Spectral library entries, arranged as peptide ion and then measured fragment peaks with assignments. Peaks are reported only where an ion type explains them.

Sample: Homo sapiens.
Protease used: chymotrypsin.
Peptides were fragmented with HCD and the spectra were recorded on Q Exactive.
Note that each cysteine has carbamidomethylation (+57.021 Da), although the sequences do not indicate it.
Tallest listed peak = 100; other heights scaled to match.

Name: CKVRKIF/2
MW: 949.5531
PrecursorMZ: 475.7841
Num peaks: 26
120.08 26 imm F
133.04 21 a1
166.09 29 y1
271.12 13 b2-H2O
272.10 12 b2-NH3
279.17 10 y2
289.13 10 b2
328.19 5 b5-NH3(2+)
336.70 21 b5(2+)
384.24 53 b6-H2O(2+)
384.73 38 b6-NH3(2+)
388.20 8 b3
393.24 100 b6(2+)
395.77 11 y6(2+)
466.78 27 precursor-H2O(2+)
467.27 43 precursor-NH3(2+)
544.30 7 b4
563.37 16 y4
645.41 4 y5-NH3
655.37 10 b5-NH3
662.43 67 y5
672.40 33 b5
757.49 7 a6
768.46 5 b6-NH3
785.48 11 b6
790.53 11 y6
How sure: secure

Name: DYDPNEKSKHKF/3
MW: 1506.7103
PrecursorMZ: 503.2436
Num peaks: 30
120.08 5 imm F
136.08 15 imm Y
166.09 2 y1
212.10 5 internal PN
251.10 100 a2
261.09 3 b2-H2O
266.16 5 internal KH
279.10 15 b2
294.18 10 y2
341.15 3 internal PNE
372.20 2 y9(3+)
394.12 4 b3
431.24 6 y3
456.17 3 internal DPNE
469.24 2 internal PNEK
481.29 2 internal KSKH
500.77 2 y8-NH3(2+)
509.28 6 y8(2+)
548.80 5 y9-H2O(2+)
549.29 7 y9-NH3(2+)
557.80 75 y9(2+)
606.31 5 y10-H2O(2+)
606.81 6 y10-NH3(2+)
615.32 29 y10(2+)
646.37 4 y5
684.37 3 internal PNEKSK
696.85 2 y11(2+)
774.46 4 y6
903.50 4 y7
1017.55 2 y8
How sure: secure

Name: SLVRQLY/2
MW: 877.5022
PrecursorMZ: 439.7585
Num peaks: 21
136.08 21 imm Y
173.13 100 a2
182.08 26 y1
201.12 23 b2
256.18 4 internal VR
292.68 3 b5(2+)
295.17 2 y2
384.23 6 internal VRQ
405.21 1 y3-H2O
456.29 9 b4
497.32 5 internal LVRQ
556.36 6 a5
562.30 4 y4-NH3
567.33 1 b5-NH3
579.32 19 y4
584.35 25 b5
661.37 6 y5-NH3
669.44 18 a6
678.39 85 y5
697.44 19 b6
791.48 3 y6
How sure: secure